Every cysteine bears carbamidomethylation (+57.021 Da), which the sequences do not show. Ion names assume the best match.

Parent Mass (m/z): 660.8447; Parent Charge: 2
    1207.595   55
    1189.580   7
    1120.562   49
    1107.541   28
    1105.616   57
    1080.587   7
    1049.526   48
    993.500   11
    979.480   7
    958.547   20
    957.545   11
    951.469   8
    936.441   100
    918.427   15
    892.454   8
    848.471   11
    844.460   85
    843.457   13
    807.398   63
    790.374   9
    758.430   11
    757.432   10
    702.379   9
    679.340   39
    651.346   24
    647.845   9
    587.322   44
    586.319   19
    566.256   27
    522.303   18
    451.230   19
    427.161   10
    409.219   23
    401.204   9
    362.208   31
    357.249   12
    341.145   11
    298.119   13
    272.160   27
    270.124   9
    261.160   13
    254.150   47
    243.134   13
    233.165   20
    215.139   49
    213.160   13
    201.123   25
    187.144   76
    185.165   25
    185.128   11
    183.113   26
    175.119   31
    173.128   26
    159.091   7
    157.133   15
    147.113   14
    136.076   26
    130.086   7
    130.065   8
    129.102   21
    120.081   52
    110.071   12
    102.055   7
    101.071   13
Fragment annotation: imm. Q = 101.071, imm. E = 102.055, imm. F = 120.081, internal-AL-CO = 157.133, a2+ = 173.128, y1+ = 175.119, b2-H2O+ = 183.113, internal-AL = 185.128, b2+ = 201.123, internal-LE-CO = 215.139, internal-LE = 243.134, b3-H2O+ = 254.150, b3+ = 272.160, internal-SALE = 401.204, y3+ = 451.230, y4+ = 566.256, y5+ = 679.340, y6-NH3+ = 790.374, y6+ = 807.398, y7-H2O+ = 918.427, y7+ = 936.441, y8+ = 1049.526, y9+ = 1120.562, y10-H2O+ = 1189.580, y10+ = 1207.595
Assignment: ISALEQLDFER, almost certain
Molecular formula: C58H93N15O20; Precursor error: +2.1 ppm; Measured neutral mass: 1319.675 Da; Stretches of unproven order: F9-E10

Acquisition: In terms of species, the sample is from Nicotiana benthamiana. Proteins were proteolysed with trypsin. The software merged each recognised isotope cluster into one peak at charge 1.